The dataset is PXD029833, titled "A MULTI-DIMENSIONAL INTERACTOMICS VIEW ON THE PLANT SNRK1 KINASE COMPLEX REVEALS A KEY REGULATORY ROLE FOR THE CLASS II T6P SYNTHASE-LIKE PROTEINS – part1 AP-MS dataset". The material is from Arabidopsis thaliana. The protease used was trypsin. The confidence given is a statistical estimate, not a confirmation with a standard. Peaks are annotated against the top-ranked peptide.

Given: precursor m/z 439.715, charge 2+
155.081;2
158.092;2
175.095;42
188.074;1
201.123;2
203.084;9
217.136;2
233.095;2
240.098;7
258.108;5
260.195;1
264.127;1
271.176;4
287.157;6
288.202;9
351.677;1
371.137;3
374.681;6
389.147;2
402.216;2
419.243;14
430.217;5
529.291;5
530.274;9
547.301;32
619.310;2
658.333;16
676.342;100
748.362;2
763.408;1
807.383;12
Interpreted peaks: 158.092 [y1-17]; 203.084 [b2]; 240.098 [int. EQ-18]; 258.108 [int. EQ]; 271.176 [y2-17]; 288.202 [y2]; 371.137 [int. MEQ-18]; 389.147 [int. MEQ]; 402.216 [y3-17]; 419.243 [y3]; 529.291 [y4-18]; 530.274 [y4-17]; 547.301 [y4]; 658.333 [y5-18]; 676.342 [y5]; 807.383 [y6]
Best hit: AMEQMLR (99%)
Formula: C35H63N11O11S2; Monoisotopic mass: 877.4150 Da; Explained intensity: 76%; Bonds covered: 5 of 6; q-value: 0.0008; Source protein: Probable alpha,alpha-trehalose-phosphate synthase [UDP-forming] 7 (TPS7, Q9LMI0); Organism: Arabidopsis thaliana; Observed mass: 877.415 Da; Cleavage: one end was not made by the enzyme; Order not fixed by the main ion series: L6-R7